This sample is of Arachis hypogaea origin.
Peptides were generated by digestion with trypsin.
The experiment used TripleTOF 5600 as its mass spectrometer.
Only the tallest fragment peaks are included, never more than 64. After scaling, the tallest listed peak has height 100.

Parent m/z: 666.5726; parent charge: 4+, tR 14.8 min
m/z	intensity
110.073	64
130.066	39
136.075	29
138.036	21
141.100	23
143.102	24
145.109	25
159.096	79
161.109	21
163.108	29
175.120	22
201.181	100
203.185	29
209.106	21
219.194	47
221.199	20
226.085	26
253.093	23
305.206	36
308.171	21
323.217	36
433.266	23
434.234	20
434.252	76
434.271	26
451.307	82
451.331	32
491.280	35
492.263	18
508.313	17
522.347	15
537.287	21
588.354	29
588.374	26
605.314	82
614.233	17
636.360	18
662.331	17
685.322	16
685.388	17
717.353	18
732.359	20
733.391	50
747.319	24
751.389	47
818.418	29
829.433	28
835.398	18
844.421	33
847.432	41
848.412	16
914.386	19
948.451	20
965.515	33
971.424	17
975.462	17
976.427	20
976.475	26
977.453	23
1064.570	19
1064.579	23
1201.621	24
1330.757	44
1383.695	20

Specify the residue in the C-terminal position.
Lysine (K).

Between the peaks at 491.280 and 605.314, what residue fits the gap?
Gap of 114.034 observed, consistent with residue mass 114.043 for asparagine (N).

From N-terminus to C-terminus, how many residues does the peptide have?
It has 17 residues.

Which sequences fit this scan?
[iTRAQ8plex]-EGNQNEWTQAHVFDDHK[iTRAQ8plex]
Reliability: 0.99

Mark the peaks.
H immonium: 110.073
int. AHV: 308.171
b1: 434.252
b2: 491.280
y2: 588.374
b3: 605.314
precursor-NH3++++: 662.331
y3-H2O: 685.388
b4: 733.391
y10++: 751.389
y4: 818.418
y11++: 844.421
b5: 847.432
y5: 965.515
b6: 976.475
y6: 1064.570
y7: 1201.621
y9-NH3: 1383.695

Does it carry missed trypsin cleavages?
There are none.

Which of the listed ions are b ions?
b1, b2, b3, b4, b5 and b6.